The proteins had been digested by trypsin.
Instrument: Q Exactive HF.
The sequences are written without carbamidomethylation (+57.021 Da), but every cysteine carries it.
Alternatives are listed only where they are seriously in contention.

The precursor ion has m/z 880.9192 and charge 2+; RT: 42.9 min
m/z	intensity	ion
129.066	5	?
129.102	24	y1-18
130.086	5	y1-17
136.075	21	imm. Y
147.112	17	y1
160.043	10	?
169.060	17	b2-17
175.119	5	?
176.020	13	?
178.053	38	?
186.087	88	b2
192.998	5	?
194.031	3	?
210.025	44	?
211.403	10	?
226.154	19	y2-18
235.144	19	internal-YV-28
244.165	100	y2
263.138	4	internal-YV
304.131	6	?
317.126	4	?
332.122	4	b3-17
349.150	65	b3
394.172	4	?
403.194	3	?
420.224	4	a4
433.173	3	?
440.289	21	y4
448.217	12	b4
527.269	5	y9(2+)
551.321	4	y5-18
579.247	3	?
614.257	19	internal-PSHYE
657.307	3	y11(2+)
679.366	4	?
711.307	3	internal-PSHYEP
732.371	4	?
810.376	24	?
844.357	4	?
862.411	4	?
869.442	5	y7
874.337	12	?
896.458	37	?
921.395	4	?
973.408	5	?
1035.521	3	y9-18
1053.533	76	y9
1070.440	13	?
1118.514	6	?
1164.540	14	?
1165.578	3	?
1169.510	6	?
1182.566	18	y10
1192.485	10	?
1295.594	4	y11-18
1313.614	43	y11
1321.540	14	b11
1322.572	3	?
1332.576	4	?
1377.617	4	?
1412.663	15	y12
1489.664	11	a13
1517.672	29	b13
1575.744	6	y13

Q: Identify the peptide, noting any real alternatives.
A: GQYVMEPSHYEPVPK (very strong)

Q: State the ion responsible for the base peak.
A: The ion at m/z 244.165 is y2, corresponding to the last 2 residues (PK), charge 1+.